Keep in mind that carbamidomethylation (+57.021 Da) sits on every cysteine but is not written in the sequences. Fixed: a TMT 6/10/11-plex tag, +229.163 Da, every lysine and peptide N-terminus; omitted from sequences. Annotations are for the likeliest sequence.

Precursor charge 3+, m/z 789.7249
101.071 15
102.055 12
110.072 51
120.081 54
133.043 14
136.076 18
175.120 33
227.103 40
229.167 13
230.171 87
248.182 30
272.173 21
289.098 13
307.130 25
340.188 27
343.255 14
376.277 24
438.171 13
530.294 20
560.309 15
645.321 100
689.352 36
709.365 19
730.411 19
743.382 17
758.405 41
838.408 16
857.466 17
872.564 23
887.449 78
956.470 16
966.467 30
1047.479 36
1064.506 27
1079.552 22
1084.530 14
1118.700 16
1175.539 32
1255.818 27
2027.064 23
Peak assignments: [(101.071, "immonium Q"), (102.055, "immonium E"), (110.072, "immonium H"), (120.081, "immonium F"), (133.043, "immonium C(cam)"), (136.076, "immonium Y"), (175.120, "y1"), (230.171, "cleaved tag"), (289.098, "int. CQ"), (530.294, "b2"), (645.321, "b3"), (709.365, "y6"), (730.411, "a4"), (758.405, "b4"), (838.408, "y7"), (887.449, "b5"), (966.467, "y8"), (1047.479, "b6"), (1079.552, "y9"), (1175.539, "b7")]
Potential peptides:
1. YHDLECQLIQEFTSAQR	99%
Modifications: only the fixed ones
Theoretical neutral mass: 2366.1528 Da
Precursor error: +0.0 ppm
Share of listed intensity explained: 62%
Backbone bonds with an ion: 11 of 16
Protein: Exocyst complex component 5 (EXOC5, O00471)
Taxon: Homo sapiens
Stretches of unproven order: Y1-H2, F12-Q16

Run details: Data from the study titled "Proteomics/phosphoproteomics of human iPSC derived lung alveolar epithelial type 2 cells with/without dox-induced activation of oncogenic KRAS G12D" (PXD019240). Sample organism: Homo sapiens. The sample: strain: iPSC line with NKX2-1 GFP and SFTPC tdTomato reporters; material: iPSC-derived alveolar epithelial type 2 cells; genotype: doxycycline-inducible KRAS G12D in AAVS1; extract: whole proteome; tmt mix: doxycycline vs vehicle. Enzyme used for proteolysis: trypsin. Instrument | Q Exactive HF-X. Fragment m/z values are singly charged equivalents where a charge could be assigned, and as recorded otherwise.